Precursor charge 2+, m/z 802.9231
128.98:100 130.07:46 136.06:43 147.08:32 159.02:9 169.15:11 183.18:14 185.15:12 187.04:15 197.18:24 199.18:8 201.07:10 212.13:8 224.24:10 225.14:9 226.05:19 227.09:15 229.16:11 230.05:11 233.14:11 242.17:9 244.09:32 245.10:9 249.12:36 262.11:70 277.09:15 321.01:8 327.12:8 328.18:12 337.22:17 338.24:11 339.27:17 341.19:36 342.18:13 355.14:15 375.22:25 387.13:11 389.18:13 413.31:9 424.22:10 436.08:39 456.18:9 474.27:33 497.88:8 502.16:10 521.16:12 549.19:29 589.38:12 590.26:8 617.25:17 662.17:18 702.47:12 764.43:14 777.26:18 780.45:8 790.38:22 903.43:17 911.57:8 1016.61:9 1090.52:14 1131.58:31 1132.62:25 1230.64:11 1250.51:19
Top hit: LWITTSQWDVISR
Chance of being right: 95%
Mods: none
Formula: C74H113N19O21
Mass error: -2.6 ppm
Backbone bonds with an ion: 6 of 12
Neutral mass: 1603.832 Da
Fragment ions: 159.02 [W immonium], 244.09 [y2-18], 262.11 [y2], 375.22 [y3], 413.31 [b3], 474.27 [y4], 589.38 [y5], 702.47 [b6], 903.43 [y7], 1016.61 [b8], 1131.58 [b9], 1132.62 [b9 isotope], 1230.64 [b10]

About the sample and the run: Source species: Rattus norvegicus. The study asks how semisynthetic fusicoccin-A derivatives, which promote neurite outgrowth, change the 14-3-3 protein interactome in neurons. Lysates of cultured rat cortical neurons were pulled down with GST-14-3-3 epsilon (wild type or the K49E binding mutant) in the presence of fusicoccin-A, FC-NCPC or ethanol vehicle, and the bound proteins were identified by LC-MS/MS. Sample details: material: cortical neuron lysate; time: 7 days in vitro; extract: GST-14-3-3 epsilon pull-down. Proteins were digested with trypsin. Acquisition was done on Orbitrap Fusion. Fragment tolerance: 0.5 m/z.